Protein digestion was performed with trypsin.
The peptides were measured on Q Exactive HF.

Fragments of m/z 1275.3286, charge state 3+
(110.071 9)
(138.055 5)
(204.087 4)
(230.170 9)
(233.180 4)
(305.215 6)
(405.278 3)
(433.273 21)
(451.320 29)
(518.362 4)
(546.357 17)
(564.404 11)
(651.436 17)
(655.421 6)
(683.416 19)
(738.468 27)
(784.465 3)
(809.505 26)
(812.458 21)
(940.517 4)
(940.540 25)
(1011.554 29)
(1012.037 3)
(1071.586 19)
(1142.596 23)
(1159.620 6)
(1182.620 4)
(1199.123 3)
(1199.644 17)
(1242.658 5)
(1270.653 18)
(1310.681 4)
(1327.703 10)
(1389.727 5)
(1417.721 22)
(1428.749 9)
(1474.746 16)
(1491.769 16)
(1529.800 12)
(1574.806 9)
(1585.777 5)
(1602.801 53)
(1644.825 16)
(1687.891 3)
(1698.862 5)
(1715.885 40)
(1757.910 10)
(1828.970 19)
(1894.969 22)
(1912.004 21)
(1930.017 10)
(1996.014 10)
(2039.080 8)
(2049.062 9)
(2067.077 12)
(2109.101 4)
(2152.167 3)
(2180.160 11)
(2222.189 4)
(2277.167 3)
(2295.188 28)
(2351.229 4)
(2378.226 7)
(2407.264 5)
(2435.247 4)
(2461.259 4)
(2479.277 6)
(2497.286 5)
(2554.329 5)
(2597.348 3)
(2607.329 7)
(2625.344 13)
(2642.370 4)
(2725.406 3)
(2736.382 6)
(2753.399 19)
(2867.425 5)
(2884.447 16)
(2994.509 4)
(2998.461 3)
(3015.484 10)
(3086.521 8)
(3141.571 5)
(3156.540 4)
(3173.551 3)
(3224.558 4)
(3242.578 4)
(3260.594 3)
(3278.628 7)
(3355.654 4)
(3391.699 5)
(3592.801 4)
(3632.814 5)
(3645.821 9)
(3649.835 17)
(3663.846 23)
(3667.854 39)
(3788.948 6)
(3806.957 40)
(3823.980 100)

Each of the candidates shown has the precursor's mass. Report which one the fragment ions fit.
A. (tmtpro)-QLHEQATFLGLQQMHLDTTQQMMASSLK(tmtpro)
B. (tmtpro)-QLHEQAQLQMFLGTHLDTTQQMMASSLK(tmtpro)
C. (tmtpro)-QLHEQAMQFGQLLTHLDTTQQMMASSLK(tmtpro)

It's C: (tmtpro)-QLHEQAMQFGQLLTHLDTTQQMMASSLK(tmtpro).

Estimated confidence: 99%
Peak identities: 110.071 is immonium H | 305.215 is intact tag | 405.278 is a1 | 433.273 is b1 | 451.320 is y1 | 518.362 is a2 | 546.357 is b2 | 564.404 is y2 | 651.436 is y3 | 655.421 is a3 | 683.416 is b3 | 738.468 is y4 | 784.465 is a4 | 809.505 is y5 | 812.458 is b4 | 940.517 is b5 | 940.540 is y6 | 1011.554 is b6 | 1071.586 is y7 | 1142.596 is b7 | 1182.620 is y8-NH3 | 1199.644 is y8 | 1242.658 is a8 | 1270.653 is b8 | 1310.681 is y9-NH3 | 1327.703 is y9 | 1389.727 is a9 | 1417.721 is b9 | 1428.749 is y10 | 1474.746 is b10 | 1529.800 is y11 | 1574.806 is a11 | 1585.777 is b11-NH3 | 1602.801 is b11 | 1644.825 is y12 | 1687.891 is a12 | 1698.862 is b12-NH3 | 1715.885 is b12 | 1757.910 is y13 | 1828.970 is b13 | 1894.969 is y14 | 1912.004 is b14-H2O | 1930.017 is b14 | 1996.014 is y15 | 2039.080 is a15 | 2049.062 is b15-H2O | 2067.077 is b15 | 2109.101 is y16 | 2152.167 is a16 | 2180.160 is b16 | 2222.189 is y17 | 2277.167 is b17-H2O | 2295.188 is b17 | 2378.226 is b18-H2O | 2407.264 is y19 | 2479.277 is b19-H2O | 2497.286 is b19 | 2554.329 is y20 | 2597.348 is a20 | 2607.329 is b20-H2O | 2625.344 is b20 | 2725.406 is a21 | 2736.382 is b21-NH3 | 2753.399 is b21 | 2867.425 is b22-NH3 | 2884.447 is b22 | 2994.509 is y24-H2O | 2998.461 is b23-NH3 | 3015.484 is b23 | 3086.521 is b24 | 3141.571 is y25 | 3156.540 is b25-NH3 | 3173.551 is b25 | 3242.578 is b26-H2O | 3260.594 is b26 | 3278.628 is y26 | 3355.654 is b27-H2O | 3391.699 is y27 | 3823.980 is precursor